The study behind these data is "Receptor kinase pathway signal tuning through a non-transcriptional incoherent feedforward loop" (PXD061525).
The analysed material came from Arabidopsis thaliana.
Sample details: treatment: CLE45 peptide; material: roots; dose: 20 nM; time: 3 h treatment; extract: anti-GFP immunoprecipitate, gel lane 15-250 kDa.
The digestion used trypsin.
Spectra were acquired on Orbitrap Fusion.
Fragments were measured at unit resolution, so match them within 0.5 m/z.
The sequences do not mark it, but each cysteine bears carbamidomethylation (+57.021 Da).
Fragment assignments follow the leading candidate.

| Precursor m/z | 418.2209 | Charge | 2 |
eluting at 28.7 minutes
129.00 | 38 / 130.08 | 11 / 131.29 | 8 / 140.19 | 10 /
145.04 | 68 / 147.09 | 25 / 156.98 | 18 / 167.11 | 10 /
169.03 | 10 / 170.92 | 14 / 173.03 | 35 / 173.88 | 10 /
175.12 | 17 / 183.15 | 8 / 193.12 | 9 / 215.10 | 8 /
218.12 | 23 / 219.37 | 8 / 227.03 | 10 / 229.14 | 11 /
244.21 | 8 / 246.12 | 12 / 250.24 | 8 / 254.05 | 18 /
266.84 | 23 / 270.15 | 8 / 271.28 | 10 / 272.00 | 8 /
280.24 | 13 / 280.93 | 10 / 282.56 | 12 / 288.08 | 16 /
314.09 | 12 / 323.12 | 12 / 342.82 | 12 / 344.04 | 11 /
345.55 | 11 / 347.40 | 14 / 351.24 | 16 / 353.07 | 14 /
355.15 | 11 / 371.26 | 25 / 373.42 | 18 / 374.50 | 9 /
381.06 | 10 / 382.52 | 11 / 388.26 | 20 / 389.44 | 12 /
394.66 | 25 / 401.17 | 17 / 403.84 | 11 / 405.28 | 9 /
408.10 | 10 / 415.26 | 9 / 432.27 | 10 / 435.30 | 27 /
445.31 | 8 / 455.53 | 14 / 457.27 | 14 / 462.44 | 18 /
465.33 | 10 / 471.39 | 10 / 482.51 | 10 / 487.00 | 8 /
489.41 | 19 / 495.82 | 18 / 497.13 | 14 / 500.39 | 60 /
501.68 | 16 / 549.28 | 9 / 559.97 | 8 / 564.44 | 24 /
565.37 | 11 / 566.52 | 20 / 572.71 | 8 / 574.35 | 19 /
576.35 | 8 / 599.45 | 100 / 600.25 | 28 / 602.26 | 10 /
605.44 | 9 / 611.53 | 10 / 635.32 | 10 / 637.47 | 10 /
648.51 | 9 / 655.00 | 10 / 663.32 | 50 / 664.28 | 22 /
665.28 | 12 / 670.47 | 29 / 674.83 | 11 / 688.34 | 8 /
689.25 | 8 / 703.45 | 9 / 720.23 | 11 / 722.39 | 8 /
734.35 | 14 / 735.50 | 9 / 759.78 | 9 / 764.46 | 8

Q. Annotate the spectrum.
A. y1 +R 175.12 | y2 +L 288.08 | y3 +M[+15.9949] 435.30 | y4 +E 564.44 | y5 +V 663.32 | y6 +A 734.35 | b2 +TA 173.03 | b3 +V 272.00 | b4 +E 401.17 | a2 145.04 | a3 244.21 | y4 isotope 565.37 | y5 isotope 664.28

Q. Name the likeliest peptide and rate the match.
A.
  TAVEM[+15.9949]LR (near certain)

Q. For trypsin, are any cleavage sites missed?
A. No missed cleavages.

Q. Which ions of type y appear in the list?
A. y1, y2, y3, y4, y5 and y6.